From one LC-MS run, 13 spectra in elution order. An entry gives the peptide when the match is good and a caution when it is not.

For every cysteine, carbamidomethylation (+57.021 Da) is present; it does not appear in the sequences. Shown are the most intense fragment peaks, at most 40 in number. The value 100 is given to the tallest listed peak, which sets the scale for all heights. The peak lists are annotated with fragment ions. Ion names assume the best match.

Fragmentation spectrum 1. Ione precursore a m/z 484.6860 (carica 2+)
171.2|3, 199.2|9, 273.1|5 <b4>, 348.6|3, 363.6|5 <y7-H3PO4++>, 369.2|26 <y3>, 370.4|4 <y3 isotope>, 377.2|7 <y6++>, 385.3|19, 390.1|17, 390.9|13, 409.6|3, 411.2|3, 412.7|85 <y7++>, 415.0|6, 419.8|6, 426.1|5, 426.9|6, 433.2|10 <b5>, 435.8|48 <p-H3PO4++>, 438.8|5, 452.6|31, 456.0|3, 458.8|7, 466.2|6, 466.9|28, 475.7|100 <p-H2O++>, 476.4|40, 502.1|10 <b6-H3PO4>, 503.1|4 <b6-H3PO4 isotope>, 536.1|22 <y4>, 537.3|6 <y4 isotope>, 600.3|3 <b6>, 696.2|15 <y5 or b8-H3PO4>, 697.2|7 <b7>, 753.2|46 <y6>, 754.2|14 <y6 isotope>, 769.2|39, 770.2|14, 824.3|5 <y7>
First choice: GSAGCS[Phospho]PPR (0.99)
PTMs: phosphorylation on S6
Theoretical neutral mass: 967.3583 Da
Precursor error: -0.9 ppm
Share of listed intensity explained: 61%
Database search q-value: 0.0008
Organism: Mus musculus

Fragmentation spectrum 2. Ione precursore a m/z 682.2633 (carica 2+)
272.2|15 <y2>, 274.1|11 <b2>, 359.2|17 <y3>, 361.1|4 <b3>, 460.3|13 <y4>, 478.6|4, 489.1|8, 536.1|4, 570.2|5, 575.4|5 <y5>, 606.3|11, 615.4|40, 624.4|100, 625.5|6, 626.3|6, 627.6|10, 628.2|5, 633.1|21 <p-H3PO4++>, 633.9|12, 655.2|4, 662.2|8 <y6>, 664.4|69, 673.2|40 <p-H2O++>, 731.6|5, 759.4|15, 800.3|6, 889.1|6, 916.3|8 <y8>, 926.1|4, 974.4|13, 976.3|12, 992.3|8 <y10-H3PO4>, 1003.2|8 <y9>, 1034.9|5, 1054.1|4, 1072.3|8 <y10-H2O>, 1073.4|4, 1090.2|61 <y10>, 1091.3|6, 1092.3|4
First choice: LCSSSS[Phospho]SDTSPR (0.50) / LCSSS[Phospho]SSDTSPR (0.35) / LCSSSSS[Phospho]DTSPR (0.10)
Organism: Mus musculus

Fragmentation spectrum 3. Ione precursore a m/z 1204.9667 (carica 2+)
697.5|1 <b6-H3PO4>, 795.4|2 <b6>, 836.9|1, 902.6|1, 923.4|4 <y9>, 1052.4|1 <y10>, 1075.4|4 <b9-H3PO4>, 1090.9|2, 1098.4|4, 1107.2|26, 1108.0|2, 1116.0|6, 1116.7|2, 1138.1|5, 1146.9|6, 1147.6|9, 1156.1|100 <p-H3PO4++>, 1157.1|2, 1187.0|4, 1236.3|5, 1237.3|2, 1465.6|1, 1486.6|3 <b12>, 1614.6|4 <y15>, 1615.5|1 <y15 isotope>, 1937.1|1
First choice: T[Phospho]QEISRPNS[Phospho]PSEGEGESSDSR (0.45) / TQEIS[Phospho]RPNS[Phospho]PSEGEGESSDSR (0.45)
Organism: Mus musculus

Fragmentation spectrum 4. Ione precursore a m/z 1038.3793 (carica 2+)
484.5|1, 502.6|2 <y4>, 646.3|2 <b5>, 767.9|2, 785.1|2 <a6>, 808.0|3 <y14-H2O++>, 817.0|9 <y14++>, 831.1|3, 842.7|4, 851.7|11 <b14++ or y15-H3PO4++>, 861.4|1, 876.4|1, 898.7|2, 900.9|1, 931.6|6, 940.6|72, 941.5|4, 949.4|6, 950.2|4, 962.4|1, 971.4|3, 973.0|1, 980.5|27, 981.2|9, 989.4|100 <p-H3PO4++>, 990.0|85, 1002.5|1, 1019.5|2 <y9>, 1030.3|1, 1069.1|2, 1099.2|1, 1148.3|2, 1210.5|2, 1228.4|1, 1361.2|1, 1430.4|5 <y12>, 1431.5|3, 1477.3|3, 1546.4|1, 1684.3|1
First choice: IYS[Phospho]SDS[Phospho]DEGSEEDKAQR (0.45) / IYS[Phospho]SDSDEGS[Phospho]EEDKAQR (0.20) / IY[Phospho]SSDS[Phospho]DEGSEEDKAQR (0.10) / IYSS[Phospho]DS[Phospho]DEGSEEDKAQR (0.05) / something else (0.20)
Organism: Mus musculus

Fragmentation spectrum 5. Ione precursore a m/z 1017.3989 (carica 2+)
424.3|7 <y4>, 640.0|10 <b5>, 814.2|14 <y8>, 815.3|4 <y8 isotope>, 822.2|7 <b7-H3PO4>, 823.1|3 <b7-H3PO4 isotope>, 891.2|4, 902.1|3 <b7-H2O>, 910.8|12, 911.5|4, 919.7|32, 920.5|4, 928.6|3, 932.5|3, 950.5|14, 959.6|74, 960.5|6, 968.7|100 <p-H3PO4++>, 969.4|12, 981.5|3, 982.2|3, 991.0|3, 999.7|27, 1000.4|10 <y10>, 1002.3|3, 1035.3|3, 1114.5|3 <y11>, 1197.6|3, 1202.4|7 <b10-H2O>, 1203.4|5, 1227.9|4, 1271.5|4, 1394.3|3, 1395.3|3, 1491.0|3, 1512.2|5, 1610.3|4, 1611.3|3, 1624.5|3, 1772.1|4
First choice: RSS[Phospho]NDS[Phospho]LNSVTSSDGYGK (0.40) / RS[Phospho]SNDS[Phospho]LNSVTSSDGYGK (0.40) / RS[Phospho]S[Phospho]NDSLNSVTSSDGYGK (0.05)
Organism: Mus musculus

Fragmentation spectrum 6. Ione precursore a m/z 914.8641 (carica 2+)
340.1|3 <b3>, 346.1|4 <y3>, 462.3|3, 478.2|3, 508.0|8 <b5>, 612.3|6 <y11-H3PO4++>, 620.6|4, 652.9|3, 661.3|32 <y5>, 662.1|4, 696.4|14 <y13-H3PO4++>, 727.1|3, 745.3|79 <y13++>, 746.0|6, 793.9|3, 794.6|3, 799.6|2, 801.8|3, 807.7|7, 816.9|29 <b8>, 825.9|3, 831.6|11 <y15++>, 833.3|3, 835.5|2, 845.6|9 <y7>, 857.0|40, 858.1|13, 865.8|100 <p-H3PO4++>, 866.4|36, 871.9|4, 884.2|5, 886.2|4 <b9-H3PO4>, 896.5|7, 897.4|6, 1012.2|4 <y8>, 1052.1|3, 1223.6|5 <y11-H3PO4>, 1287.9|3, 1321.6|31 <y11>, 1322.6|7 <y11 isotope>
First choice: S[Phospho]GDPAPPDS[Phospho]PSWEAKK (0.95)
PTMs: phosphorylation on S1 and phosphorylation on S9
Theoretical neutral mass: 1827.7118 Da
Precursor error: +1.0 ppm
Share of listed intensity explained: 67%
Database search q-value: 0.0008
Organism: Mus musculus

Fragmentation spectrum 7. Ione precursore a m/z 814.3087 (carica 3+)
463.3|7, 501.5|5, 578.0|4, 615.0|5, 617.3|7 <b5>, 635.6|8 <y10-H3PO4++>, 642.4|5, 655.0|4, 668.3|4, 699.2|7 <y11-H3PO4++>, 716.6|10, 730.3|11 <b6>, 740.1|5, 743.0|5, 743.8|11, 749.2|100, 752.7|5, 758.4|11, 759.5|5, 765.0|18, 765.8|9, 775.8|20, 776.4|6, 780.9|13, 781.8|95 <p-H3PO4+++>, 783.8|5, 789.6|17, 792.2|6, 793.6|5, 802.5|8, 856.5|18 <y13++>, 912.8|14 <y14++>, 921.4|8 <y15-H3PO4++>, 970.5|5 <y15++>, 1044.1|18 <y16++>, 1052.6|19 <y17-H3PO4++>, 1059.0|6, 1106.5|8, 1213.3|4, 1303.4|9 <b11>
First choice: [Gln->pyro-Glu]-QKDFDISEQNDS[Phospho]S[Phospho]DEEKQR (0.80) / [Gln->pyro-Glu]-QKDFDIS[Phospho]EQNDS[Phospho]SDEEKQR (0.10) / [Gln->pyro-Glu]-QKDFDIS[Phospho]EQNDSS[Phospho]DEEKQR (0.10)
Organism: Mus musculus

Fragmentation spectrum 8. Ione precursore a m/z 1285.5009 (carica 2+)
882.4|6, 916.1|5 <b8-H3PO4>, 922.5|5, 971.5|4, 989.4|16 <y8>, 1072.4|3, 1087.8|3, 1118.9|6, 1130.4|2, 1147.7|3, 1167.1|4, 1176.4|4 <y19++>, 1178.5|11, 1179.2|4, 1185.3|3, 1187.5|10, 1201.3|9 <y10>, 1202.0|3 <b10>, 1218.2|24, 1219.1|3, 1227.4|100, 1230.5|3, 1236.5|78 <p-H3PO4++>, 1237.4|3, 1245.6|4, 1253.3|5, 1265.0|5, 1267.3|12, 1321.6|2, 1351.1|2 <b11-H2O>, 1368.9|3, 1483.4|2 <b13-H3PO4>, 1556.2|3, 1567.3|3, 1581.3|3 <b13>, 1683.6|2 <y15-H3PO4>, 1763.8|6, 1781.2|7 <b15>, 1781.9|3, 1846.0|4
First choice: SMCENS[Phospho]PQTSS[Phospho]PDLSSEELRR (0.40) / SMCENSPQTS[Phospho]S[Phospho]PDLSSEELRR (0.15) / SMCENSPQT[Phospho]SS[Phospho]PDLSSEELRR (0.10) / S[Phospho]MCENSPQTSS[Phospho]PDLSSEELRR (0.05) / something else (0.30)

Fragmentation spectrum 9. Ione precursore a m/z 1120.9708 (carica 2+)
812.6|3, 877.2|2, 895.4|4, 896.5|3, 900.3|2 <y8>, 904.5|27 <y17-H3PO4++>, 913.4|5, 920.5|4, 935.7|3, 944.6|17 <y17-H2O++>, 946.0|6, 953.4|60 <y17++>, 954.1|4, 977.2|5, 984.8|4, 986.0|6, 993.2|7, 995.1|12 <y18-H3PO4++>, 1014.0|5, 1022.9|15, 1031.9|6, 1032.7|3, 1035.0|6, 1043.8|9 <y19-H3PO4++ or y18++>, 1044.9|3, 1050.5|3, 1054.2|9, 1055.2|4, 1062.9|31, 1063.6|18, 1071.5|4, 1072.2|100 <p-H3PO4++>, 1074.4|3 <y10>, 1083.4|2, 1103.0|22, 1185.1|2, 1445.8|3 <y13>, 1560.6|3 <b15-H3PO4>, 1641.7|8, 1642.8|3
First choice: GPT[Phospho]PS[Phospho]PVNEQSSAFVHSSPR (0.80) / something else (0.20)

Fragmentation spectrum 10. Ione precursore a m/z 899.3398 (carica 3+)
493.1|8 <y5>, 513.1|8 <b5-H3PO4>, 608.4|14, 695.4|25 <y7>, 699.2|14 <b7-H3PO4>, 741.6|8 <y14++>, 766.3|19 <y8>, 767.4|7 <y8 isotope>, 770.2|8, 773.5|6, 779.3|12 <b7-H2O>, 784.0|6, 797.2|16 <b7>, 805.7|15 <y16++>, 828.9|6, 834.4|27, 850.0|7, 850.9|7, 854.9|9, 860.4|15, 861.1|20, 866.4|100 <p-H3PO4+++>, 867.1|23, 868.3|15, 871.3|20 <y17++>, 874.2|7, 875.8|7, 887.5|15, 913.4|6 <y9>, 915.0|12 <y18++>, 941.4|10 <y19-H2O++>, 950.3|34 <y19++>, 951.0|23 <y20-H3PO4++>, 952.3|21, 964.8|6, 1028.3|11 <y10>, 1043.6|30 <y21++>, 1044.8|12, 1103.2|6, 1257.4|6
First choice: SVS[Phospho]KESVASMGADS[Phospho]GDDFASDGSSSR (0.45) / S[Phospho]VSKESVASMGADS[Phospho]GDDFASDGSSSR (0.20) / SVSKES[Phospho]VASMGADS[Phospho]GDDFASDGSSSR (0.15) / SVS[Phospho]KESVAS[Phospho]MGADSGDDFASDGSSSR (0.10) / something else (0.10)
Organism: Mus musculus

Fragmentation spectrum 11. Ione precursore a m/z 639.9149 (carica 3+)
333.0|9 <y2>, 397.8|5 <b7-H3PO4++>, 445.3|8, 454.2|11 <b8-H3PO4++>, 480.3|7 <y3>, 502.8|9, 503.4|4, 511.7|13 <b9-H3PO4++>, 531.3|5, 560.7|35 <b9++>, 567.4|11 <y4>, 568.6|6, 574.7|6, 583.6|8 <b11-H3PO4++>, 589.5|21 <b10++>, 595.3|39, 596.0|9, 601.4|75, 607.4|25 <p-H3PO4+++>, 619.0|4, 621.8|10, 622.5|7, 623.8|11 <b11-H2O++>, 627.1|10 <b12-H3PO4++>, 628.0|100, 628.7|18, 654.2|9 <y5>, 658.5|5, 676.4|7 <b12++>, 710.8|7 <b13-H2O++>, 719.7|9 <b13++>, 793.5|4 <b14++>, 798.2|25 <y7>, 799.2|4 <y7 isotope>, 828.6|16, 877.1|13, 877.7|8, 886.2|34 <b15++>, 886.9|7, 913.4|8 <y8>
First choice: RGCS[Phospho]PS[Phospho]SLDGSSSFWK (0.45) / RGCS[Phospho]PSS[Phospho]LDGSSSFWK (0.45) / RGCSPS[Phospho]S[Phospho]LDGSSSFWK (0.10)
Organism: Mus musculus

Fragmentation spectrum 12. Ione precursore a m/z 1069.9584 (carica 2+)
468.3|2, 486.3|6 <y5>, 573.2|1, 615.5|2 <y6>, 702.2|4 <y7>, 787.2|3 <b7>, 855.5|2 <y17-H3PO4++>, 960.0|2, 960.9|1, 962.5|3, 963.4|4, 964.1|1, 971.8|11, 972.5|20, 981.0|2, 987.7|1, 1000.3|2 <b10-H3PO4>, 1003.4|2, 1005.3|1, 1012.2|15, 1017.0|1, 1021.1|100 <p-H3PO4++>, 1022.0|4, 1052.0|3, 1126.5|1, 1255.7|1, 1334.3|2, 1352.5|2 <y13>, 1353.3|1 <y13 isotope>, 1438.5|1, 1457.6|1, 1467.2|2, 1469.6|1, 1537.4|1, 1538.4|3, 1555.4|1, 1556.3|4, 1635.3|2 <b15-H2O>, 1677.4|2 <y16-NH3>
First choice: FALLQVDSGS[Phospho]GS[Phospho]DSEPGKGK (0.35) / FALLQVDS[Phospho]GSGS[Phospho]DSEPGKGK (0.25) / FALLQVDS[Phospho]GS[Phospho]GSDSEPGKGK (0.10) / FALLQVDSGS[Phospho]GSDS[Phospho]EPGKGK (0.05) / something else (0.25)

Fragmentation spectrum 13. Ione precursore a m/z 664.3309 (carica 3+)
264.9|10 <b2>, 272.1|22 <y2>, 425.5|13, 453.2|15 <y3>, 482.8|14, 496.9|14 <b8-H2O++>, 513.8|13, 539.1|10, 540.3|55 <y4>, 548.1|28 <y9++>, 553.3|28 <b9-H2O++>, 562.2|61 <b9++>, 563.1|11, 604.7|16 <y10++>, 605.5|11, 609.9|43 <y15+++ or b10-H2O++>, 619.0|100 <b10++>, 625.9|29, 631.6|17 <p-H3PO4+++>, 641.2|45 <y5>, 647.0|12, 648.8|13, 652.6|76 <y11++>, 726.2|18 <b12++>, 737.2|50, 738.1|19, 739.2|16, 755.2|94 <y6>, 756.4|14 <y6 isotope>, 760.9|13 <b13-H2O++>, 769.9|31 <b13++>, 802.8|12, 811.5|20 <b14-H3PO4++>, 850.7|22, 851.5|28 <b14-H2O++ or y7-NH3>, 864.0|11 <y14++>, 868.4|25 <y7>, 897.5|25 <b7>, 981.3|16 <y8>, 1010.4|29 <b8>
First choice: YTVRS[Phospho]PILLINTST[Phospho]PR (0.85) / Y[Phospho]TVRSPILLINTST[Phospho]PR (0.05) / YTVRS[Phospho]PILLINTS[Phospho]TPR (0.05)
PTMs: phosphorylation on S5 and phosphorylation on T14
Theoretical neutral mass: 1989.9690 Da
Precursor error: +0.9 ppm
Share of listed intensity explained: 78%
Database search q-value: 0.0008
Organism: Mus musculus

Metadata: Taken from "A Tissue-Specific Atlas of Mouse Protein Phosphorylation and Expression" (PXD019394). Source organism: Mus musculus. Recorded for this sample: run type: fraction series; material: testis; extract: phosphopeptides, SCX-IMAC enrichment; fraction: 5. Protease: trypsin. Precursors were fragmented using CID; instrument: LTQ Orbitrap. MS2 resolution: low (0.5 m/z tolerance).